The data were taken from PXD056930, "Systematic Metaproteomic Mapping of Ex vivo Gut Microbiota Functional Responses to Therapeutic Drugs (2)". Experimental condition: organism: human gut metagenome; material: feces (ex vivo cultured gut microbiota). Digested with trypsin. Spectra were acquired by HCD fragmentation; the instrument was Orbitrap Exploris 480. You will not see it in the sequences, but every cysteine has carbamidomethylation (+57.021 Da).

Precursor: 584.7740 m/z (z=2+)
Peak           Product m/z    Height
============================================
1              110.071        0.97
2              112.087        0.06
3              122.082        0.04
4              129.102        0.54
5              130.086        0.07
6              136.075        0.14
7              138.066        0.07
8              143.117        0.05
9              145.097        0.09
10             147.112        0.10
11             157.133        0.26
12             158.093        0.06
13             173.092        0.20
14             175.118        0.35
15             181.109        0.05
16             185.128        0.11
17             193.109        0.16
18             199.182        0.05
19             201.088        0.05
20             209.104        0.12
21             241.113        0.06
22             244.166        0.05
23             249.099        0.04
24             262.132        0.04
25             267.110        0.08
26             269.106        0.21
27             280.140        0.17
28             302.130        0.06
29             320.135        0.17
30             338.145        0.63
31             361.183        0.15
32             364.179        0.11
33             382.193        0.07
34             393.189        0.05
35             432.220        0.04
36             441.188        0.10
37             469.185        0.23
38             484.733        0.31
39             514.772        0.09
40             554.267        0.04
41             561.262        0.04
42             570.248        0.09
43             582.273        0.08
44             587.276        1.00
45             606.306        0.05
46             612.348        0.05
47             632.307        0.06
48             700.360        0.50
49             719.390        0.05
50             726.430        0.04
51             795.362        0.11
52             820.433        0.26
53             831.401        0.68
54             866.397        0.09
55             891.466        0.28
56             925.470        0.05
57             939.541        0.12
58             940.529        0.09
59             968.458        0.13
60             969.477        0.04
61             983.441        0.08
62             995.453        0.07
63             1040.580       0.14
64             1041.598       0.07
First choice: AEHMIPEGER (0.99)
Molecular formula: C48H77N15O17S
Calculated monoisotopic mass: 1167.5343 Da
Precursor error: -0.7 ppm
Explained intensity: 60%
Observed mass: 1167.533 Da
Order not fixed by the main ion series: A1-E2, P6-E7, G8-E9
Annotation:
m/z 110.071: immonium H
m/z 112.087: immonium R-NH3
m/z 158.093: y1-NH3
m/z 173.092: a2
m/z 175.118: y1
m/z 201.088: b2
m/z 241.113: HM-CO internal
m/z 249.099: EH-H2O internal
m/z 267.110: EH internal
m/z 269.106: HM internal
m/z 320.135: b3-H2O
m/z 338.145: b3
m/z 361.183: y3
m/z 382.193: HMI internal
m/z 441.188: a4
m/z 469.185: b4
m/z 484.733: y8^2
m/z 570.248: y5-NH3
m/z 582.273: b5
m/z 587.276: y5
m/z 700.360: y6
m/z 831.401: y7
m/z 968.458: y8